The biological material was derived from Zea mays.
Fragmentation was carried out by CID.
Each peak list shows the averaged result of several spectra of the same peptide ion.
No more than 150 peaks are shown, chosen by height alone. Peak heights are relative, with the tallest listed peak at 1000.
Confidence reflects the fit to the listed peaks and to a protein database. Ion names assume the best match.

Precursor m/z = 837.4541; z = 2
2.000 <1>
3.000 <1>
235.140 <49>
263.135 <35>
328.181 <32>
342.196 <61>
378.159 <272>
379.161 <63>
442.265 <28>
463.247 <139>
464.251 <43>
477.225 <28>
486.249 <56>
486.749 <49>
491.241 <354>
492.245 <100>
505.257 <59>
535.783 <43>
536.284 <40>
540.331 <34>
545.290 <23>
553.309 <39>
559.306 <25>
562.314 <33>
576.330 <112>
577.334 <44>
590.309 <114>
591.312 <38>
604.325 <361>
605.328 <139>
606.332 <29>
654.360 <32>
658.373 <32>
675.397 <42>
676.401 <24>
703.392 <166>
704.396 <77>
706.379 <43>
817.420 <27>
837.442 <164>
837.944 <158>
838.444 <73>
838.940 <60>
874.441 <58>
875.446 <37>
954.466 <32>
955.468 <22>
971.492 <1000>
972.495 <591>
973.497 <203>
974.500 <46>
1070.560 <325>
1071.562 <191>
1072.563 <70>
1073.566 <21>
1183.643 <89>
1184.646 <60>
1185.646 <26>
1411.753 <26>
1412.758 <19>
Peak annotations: 235.140: a2 | 263.135: b2 | 328.181: int. VDL | 342.196: int. DLI | 378.159: b3 | 379.161: b3 isotope | 463.247: a4 | 464.251: a4 isotope | 486.249: y8++ | 486.749: y8++ isotope | 491.241: b4 | 492.245: b4 isotope | 535.783: y9++ | 536.284: y9++ isotope | 553.309: y4 | 576.330: a5 | 577.334: a5 isotope | 604.325: b5 | 605.328: b5 isotope | 606.332: b5 2nd isotope | 654.360: y5 | 675.397: a6 | 676.401: a6 isotope | 703.392: b6 | 704.396: b6 isotope | 706.379: y12++ | 817.420: y6 | 837.442: precursor++ | 837.944: precursor++ isotope | 838.444: precursor++ 2nd isotope | 838.940: precursor++ 3rd isotope | 874.441: y7 | 875.446: y7 isotope | 954.466: y8-NH3 | 955.468: y8-NH3 isotope | 971.492: y8 | 972.495: y8 isotope | 973.497: y8 2nd isotope | 974.500: y8 3rd isotope | 1070.560: y9 | 1071.562: y9 isotope | 1072.563: y9 2nd isotope | 1073.566: y9 3rd isotope | 1183.643: y10 | 1184.646: y10 isotope | 1185.646: y10 2nd isotope | 1411.753: y12 | 1412.758: y12 isotope
Rank 1: YVDLIVPGYTHLQR (almost certain)
PTMs: none
Calculated mass: 1672.8937 Da
Intensity explained: 93%
Backbone bonds with an ion: 9 of 13
Order not fixed by the main ion series: Y1-V2, H11-R14